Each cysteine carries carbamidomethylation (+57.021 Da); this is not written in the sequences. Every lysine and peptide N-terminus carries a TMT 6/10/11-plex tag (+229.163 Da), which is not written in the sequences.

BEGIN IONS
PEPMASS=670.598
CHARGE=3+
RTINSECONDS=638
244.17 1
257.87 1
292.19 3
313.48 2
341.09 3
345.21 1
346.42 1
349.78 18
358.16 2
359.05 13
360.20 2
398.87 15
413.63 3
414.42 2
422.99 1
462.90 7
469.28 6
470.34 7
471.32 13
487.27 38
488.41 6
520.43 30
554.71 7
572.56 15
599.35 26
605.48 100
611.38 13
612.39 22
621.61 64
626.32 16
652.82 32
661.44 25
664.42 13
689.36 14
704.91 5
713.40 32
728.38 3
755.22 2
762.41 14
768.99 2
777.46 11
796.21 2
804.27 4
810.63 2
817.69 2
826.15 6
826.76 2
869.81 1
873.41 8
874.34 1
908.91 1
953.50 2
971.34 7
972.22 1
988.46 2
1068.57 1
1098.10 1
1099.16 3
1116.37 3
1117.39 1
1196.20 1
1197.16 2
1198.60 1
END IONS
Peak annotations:
- y4, 487.27
- b10-H3PO4++, 713.40
- b6++, 520.43
- b8++, 661.44
- b8-H3PO4++, 612.39
- b4-H3PO4++, 349.78
- b4++, 398.87
- b10++, 762.41
- y6, 689.36
- y3, 359.05
- b6-H3PO4++, 471.32
- b11-H3PO4++, 777.46
- y8-H3PO4, 873.41
- y4-NH3, 470.34
- b5++, 462.90
- y8, 971.34
- b7-H3PO4++, 554.71
- y4-H2O, 469.28
- y4 isotope, 488.41
- b9++, 704.91
- y7, 804.27
- b3-H3PO4++, 292.19
- y10-H3PO4, 1116.37
- b5-H3PO4++, 413.63
- y9-H3PO4, 988.46
- b4, 796.21
- y3 isotope, 360.20
- y8-H3PO4 isotope, 874.34
- y10-H3PO4 isotope, 1117.39
- y8 isotope, 972.22
First choice: QRS(ph)DQDS(ph)DSDQPSR [confident, 99%]
Calculated mass: 2008.7728 Da
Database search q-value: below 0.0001
Protein match: RNA polymerase-associated protein CTR9 homolog (CTR9, Q6PD62)

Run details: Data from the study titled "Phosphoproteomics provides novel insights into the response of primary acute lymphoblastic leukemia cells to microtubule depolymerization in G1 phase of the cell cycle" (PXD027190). Biological source: Homo sapiens. RIPA lysis, FASP trypsin/LysC digestion, TMT10-plex labelling, TiO2 and Fe-NTA phosphopeptide enrichment, basic pH RP fractionation into 18 super-fractions, nanoLC C18, Orbitrap Fusion Lumos SPS-MS3. Conditions of this sample: strain: ALL-5 primary acute lymphoblastic leukemia cells; material: cells (G1 phase, elutriated); health: acute lymphoblastic leukemia; medium: Iscove's Modified Dulbecco's Medium with supplements; extract: phosphopeptide enriched (TiO2 and Fe-NTA). Digest: trypsin. These spectra were measured on Orbitrap Fusion Lumos. Fragment tolerance: 0.5 m/z.